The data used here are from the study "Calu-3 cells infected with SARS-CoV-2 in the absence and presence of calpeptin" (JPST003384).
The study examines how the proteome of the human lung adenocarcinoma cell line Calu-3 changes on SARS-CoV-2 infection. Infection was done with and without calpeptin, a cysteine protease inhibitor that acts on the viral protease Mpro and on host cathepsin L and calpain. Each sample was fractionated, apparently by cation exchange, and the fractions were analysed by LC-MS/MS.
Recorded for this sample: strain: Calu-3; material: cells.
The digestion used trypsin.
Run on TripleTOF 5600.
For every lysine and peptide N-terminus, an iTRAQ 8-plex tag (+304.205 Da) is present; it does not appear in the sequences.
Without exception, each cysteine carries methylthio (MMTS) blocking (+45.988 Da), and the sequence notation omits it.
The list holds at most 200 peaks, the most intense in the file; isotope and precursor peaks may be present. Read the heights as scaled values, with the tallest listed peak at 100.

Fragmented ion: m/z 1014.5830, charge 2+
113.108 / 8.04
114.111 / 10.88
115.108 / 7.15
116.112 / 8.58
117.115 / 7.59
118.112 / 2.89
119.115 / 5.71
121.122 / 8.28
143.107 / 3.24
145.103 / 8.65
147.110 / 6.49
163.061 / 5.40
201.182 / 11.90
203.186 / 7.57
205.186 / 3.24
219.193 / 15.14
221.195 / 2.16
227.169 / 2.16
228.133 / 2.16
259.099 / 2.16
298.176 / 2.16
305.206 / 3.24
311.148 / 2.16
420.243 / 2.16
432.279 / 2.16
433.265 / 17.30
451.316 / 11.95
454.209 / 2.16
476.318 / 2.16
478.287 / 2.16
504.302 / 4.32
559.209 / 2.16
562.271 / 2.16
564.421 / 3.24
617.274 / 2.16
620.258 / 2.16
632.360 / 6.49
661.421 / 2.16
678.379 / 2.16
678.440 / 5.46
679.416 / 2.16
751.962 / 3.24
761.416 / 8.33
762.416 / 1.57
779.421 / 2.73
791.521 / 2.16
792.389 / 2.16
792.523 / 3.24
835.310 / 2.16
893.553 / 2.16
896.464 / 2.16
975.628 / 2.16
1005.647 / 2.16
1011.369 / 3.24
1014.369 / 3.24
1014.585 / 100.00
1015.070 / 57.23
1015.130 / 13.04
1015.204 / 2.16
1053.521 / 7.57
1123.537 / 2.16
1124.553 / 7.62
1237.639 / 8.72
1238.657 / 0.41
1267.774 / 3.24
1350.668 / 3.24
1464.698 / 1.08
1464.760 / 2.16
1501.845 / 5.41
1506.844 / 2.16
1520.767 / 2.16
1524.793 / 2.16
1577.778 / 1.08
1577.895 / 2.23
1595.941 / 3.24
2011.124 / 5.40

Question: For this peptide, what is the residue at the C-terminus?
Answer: Lysine [K].

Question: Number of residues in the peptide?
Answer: Length: 12 residues.

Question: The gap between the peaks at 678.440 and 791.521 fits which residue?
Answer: Difference 113.081, in line with leucine or isoleucine (L/I) (residue mass 113.084).

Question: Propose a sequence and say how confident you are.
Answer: QAQEYEALLNIK
How sure: confident

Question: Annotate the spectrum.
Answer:
m/z 113.108: reporter
m/z 114.111: reporter
m/z 115.108: reporter
m/z 116.112: reporter
m/z 117.115: reporter
m/z 118.112: reporter
m/z 119.115: reporter
m/z 121.122: reporter
m/z 433.265: b1+
m/z 451.316: y1+
m/z 476.318: a2+
m/z 504.302: b2+
m/z 632.360: b3+
m/z 661.421: y3-NH3+
m/z 678.440: y3+
m/z 761.416: b4+
m/z 762.416: b4+ isotope
m/z 791.521: y4+
m/z 975.628: y6+
m/z 1014.585: prec++
m/z 1053.521: b6+
m/z 1124.553: b7+
m/z 1237.639: b8+
m/z 1267.774: y8+
m/z 1464.760: b10+
m/z 1506.844: y10-H2O+
m/z 1577.895: y11-H2O+

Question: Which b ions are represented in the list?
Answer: b1, b2, b3, b4, b6, b7, b8 and b10.